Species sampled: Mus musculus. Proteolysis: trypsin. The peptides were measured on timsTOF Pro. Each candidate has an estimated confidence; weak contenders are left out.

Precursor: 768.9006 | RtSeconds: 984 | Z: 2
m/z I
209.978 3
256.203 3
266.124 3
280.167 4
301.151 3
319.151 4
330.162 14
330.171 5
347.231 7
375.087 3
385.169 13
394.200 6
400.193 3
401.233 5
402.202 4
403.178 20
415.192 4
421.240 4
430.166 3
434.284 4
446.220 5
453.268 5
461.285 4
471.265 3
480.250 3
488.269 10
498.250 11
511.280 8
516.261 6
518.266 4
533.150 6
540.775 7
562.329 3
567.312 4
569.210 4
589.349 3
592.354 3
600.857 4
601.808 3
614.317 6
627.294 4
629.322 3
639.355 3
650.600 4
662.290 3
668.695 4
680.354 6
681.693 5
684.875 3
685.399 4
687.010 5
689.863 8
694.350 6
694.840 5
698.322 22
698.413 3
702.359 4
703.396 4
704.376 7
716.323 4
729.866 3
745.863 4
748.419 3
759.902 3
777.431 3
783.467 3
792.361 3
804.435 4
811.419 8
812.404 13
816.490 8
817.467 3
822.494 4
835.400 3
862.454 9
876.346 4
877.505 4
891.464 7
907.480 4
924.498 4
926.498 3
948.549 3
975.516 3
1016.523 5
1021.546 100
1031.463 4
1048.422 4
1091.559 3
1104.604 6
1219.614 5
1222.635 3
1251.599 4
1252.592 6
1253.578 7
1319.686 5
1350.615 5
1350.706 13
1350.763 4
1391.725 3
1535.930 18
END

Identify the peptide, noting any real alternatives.
SVSELPILHQDWL, 99%

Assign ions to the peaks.
698.32  y5
811.42  y6
924.50  y7
1021.55  y8
511.28  y8++
1350.71  y11
403.18  b4
516.26  b5
1104.60  b10
1219.61  b11
415.19  y3-H2O
907.48  y7-NH3
385.17  b4-H2O
498.25  b5-H2O
601.81  b11-NH3++
694.35  b12-H2O++
694.84  b12-NH3++
488.27  a5
759.90  precursor-H2O++
453.27  internal ELPI
461.29  internal PILH
589.35  internal PILHQ
704.38  internal PILHQD

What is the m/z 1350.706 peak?
m/z 1350.706 represents y11, namely the last 11 residues (SELPILHQDWL), charge 1+.